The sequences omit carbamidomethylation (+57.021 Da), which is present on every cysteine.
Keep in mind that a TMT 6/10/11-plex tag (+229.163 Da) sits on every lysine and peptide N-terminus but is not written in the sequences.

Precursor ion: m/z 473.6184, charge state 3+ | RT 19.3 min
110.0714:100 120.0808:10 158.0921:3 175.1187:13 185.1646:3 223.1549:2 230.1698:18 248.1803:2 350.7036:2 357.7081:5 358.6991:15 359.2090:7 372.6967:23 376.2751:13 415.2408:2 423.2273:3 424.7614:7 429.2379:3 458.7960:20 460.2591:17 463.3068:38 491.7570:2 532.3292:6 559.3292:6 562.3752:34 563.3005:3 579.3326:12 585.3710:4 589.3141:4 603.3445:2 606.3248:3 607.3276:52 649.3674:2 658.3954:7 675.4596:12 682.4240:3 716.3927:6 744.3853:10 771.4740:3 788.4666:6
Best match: ETFHLVSK, 99%
PTMs: only the fixed ones; Molecular formula: C60[13C]8H109N13[15N]2O17; Mass error: -0.1 ppm; Intensity explained: 75%; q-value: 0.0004; Source protein: Adaptor related protein complex 3 sigma 1 subunit (AP3S1, A0A8V0XVU4); Order not fixed by the main ion series: none
Ion assignments:
- imm. H, 110.0714
- imm. F, 120.0808
- y2-H2O 2+, 223.1549
- intact tag, 230.1698
- b1, 359.2090
- b4 2+, 372.6967
- y1, 376.2751
- b5 2+, 429.2379
- b2, 460.2591
- y2, 463.3068
- y3, 562.3752
- a3, 579.3326
- b3-H2O, 589.3141
- b3, 607.3276
- y4, 675.4596
- a4, 716.3927
- b4, 744.3853

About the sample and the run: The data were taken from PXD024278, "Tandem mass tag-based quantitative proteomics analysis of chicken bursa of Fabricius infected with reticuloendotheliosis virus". The sample is from Gallus gallus. For digestion, trypsin was used. These are HCD spectra acquired on Q Exactive Plus.